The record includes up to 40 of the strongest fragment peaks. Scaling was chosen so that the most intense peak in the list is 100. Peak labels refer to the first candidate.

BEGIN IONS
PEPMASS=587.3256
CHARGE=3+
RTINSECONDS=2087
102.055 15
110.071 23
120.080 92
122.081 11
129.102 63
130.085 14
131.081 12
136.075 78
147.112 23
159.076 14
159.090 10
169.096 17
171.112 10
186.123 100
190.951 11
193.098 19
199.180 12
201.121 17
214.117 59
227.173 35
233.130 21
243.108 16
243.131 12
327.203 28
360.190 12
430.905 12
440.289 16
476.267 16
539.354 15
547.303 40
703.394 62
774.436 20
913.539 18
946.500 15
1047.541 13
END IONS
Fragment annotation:
ion	m/z
y1 +K	147.112
y4 +ETV	476.267
y5 +A	547.303
y7 +GV	703.394
y8 +A	774.436
b2 +NV	214.117
b3 +I	327.203
b4 +L	440.289
b5 +V	539.354
y1-18	129.102
y1-17	130.085
a2	186.123
int VA	171.112
int IL-28	199.180
int TV	201.121
int IL	227.173
int NAG	243.108
immonium E	102.055
Ranking:
- NVILVMTTNAGVAETVK 0.99
Modifications: none | Chemical formula: C76H134N20O25S | Monoisotopic mass: 1758.9550 Da | Precursor error: -0.0 ppm | Intensity explained: 59% | Backbone bonds with an ion: 9 of 16 | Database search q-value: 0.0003 | Source protein: ATP-dependent Clp protease, ATP-binding subunit ClpA (VC_1144, Q9KSW2) | Position in protein: 601-617 | Protein's organism: Vibrio cholerae | Order not shown by the fragments: N1-V2, M6-N9, G11-V12, E14-V16

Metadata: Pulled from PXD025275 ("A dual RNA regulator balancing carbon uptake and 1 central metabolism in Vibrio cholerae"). This sample is of Vibrio cholerae O1 biovar El Tor str. N16961 origin. Recorded for this sample: material: cell lysate immunoprecipitate; genotype: wild type with SPA-tagged vcdP over-expression plasmid; treatment: anti-FLAG pull-down; medium: LB; time: mid-log phase. Proteolysis: trypsin. Instrument: Q Exactive Plus (fragmentation by HCD).